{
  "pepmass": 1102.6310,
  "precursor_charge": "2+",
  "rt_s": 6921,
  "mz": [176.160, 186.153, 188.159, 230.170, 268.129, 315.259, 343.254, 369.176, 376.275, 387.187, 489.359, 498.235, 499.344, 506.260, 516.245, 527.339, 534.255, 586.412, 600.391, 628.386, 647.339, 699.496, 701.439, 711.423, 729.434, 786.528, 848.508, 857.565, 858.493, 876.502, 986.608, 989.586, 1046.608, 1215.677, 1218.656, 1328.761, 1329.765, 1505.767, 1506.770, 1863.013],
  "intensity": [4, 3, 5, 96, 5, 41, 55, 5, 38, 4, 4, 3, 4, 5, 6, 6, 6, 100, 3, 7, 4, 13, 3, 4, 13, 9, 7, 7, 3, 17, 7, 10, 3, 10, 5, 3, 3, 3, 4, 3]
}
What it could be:
1. (tmt)-LPSTTFIGGDEASLPLK(tmt)	confident
PTMs: a TMT 6/10/11-plex tag on the N-terminus and a TMT 6/10/11-plex tag on K17; Molecular formula: C95[13C]8H168N20[15N]2O30; Precursor mass error: -1.4 ppm; Protein match: 2-oxoglutarate dehydrogenase, mitochondrial (Ogdh1, A8JNU6); Species: Drosophila melanogaster; Precursor neutral mass: 2203.247 Da
Peak assignments:
- y3+, 586.412
- tag ion, 230.170
- b1+, 343.254
- a1+, 315.259
- y1+, 376.275
- b6+, 876.502
- b5+, 729.434
- y4+, 699.496
- y10+, 1215.677
- b7+, 989.586
- y5+, 786.528
- y7+, 986.608
- b4+, 628.386
- y6+, 857.565
- a6+, 848.508
- int(PSTTF), 534.255
- b3+, 527.339
- b10+, 1218.656
- y2+, 489.359
- b13+ M+1, 1506.770
- b5-H2O+, 711.423
- int(PSTTFI), 647.339
- int(PSTT), 387.187
- a3+, 499.344
- a4+, 600.391
- y11+ M+1, 1329.765
- b6-H2O+, 858.493
- a5+, 701.439
- b13+, 1505.767
- b8+, 1046.608
- y11+, 1328.761

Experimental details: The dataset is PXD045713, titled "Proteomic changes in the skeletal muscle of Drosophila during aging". Derived from Drosophila melanogaster. Sample details: run type: fraction series; strain: w1118; material: thorax (skeletal muscle), male; mixed conditions: age 1 week and 8 weeks; fraction: 1. enzyme=trypsin. These are HCD spectra acquired on Orbitrap Fusion.